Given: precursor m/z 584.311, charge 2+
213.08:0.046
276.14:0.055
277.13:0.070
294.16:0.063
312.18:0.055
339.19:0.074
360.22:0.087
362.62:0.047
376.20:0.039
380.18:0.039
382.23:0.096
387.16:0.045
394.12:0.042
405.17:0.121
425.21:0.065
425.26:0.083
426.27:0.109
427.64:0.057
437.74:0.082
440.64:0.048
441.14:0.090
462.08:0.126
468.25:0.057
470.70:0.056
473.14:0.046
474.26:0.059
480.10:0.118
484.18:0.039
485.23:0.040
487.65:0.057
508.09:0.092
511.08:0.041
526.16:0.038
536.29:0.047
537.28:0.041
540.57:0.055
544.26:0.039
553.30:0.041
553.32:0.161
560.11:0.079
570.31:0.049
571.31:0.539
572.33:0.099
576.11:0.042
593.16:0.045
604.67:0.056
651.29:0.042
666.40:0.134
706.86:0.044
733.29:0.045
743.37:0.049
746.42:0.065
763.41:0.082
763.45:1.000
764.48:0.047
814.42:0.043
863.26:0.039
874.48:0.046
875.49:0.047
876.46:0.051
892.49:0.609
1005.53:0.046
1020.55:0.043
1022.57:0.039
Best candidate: FQEPIQLHR (prob. 99%)
PTMs: none; Chemical formula: C53H82N16O14; Monoisotopic mass: 1166.6196 Da; Backbone bonds with an ion: 7 of 8; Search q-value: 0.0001; Termini: one end was not made by the enzyme
Fragment ions: 276.14 [b2] | 312.18 [y2] | 382.23 [y6^2] | 387.16 [b3-H2O] | 405.17 [b3] | 425.26 [y3] | 437.74 [y7-H2O^2] | 536.29 [y4-NH3] | 553.32 [y4] | 666.40 [y5] | 743.37 [b6] | 746.42 [y6-NH3] | 763.45 [y6] | 874.48 [y7-H2O] | 875.49 [y7-H2O M+1] | 892.49 [y7] | 1020.55 [y8]

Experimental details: Sample details: organism: Macaca fascicularis; material: sperm. Proteolytic enzyme: trypsin. Acquired on timsTOF Pro.